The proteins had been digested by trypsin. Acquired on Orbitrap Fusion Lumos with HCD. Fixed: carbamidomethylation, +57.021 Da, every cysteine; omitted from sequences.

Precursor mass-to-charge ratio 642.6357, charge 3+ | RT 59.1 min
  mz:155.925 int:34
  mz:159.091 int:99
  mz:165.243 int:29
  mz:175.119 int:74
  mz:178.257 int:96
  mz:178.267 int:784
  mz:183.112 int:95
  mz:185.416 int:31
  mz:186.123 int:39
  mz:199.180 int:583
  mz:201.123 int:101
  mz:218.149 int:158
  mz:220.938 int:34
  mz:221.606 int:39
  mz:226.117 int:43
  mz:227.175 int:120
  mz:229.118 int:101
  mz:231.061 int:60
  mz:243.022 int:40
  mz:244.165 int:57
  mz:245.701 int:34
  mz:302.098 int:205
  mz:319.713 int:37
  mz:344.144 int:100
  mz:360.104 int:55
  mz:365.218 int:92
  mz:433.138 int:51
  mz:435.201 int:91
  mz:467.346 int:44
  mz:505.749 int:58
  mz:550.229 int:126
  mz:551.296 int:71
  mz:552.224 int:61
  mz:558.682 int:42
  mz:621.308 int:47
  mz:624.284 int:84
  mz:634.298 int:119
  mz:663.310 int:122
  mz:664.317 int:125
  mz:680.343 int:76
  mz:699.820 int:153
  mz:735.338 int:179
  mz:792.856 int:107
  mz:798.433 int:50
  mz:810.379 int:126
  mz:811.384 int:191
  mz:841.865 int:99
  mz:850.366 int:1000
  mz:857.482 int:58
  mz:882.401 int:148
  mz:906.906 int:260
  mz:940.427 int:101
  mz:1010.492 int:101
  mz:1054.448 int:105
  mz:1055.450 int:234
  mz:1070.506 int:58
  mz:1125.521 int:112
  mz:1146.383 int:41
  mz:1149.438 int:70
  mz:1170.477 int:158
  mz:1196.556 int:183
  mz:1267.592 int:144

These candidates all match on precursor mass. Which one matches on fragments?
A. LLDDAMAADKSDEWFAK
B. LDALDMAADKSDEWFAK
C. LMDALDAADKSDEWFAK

LLDDAMAADKSDEWFAK, option A.

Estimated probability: 99%
Assignments:
ion	m/z
y15++	850.366
a2	199.180
y16++	906.906
int. DDA	302.098
y10	1196.556
y13++	735.338
y2	218.149
y12++	699.820
y7	882.401
y11	1267.592
y5-NH3	663.310
b2	227.175
y11++	634.298
y9	1125.521
y14++	792.856
y8	1010.492
y2-NH3	201.123
imm(W)	159.091
y3++	183.112
y3	365.218
y5	680.343
y4	551.296
int. DD	231.061
y8++	505.749
int. DDAM	433.138
Probably mixed in: LDDEFLDMER, 2+, precursor 641.78. Ions: y1 175.119, b2 229.118, b3 344.144, y3 435.201, y4 550.229, y6 810.379, y8 1054.448